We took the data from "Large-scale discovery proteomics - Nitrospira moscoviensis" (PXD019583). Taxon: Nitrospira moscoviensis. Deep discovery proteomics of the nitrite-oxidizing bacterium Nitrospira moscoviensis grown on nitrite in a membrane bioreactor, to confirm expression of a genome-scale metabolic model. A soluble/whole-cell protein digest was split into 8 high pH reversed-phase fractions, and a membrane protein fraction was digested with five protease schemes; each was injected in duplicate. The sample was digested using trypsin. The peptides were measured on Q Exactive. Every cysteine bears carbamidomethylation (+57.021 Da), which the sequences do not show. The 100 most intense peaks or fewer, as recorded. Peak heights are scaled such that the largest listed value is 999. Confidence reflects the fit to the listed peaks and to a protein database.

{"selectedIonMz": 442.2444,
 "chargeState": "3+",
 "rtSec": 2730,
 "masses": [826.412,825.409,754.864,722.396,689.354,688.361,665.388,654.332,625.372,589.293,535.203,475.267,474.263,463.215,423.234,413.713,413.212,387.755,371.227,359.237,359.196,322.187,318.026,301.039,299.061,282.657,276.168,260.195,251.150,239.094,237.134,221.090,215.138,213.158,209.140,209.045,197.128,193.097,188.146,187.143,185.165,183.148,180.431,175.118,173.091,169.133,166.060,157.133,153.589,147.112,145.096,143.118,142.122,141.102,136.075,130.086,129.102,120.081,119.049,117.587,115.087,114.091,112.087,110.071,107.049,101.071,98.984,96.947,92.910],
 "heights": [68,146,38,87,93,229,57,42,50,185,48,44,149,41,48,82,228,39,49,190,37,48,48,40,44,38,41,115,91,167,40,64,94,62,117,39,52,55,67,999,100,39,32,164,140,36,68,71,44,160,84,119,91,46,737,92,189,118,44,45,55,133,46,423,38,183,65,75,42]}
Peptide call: TITAIHVDDLAR - almost certain
Modified residues: none; Monoisotopic mass: 1323.7147 Da; Mass error: -2.5 ppm; Bond coverage: 7 of 11; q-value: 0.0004; Protein match: Uncharacterized protein (NITMOv2_1725, A0A0K2GB22); Residues: 705-716; Taxon: Nitrospira moscoviensis; Order not shown by the fragments: T1-I2, T3-I5, L10-A11
Ion assignments: 175.118 (y1); 359.237 (y3); 474.263 (y4); 589.293 (y5); 688.361 (y6); 825.409 (y7); 413.212 (y7^2+); 215.138 (b2); 197.128 (b2-H2O); 187.143 (a2); 322.187 (internal AIH); 423.234 (internal TAIH); 110.071 (imm H); 112.087 (imm R-NH3); 188.146 (a2 13C); 413.713 (y7^2+ 13C); 475.267 (y4 13C); 826.412 (y7 13C)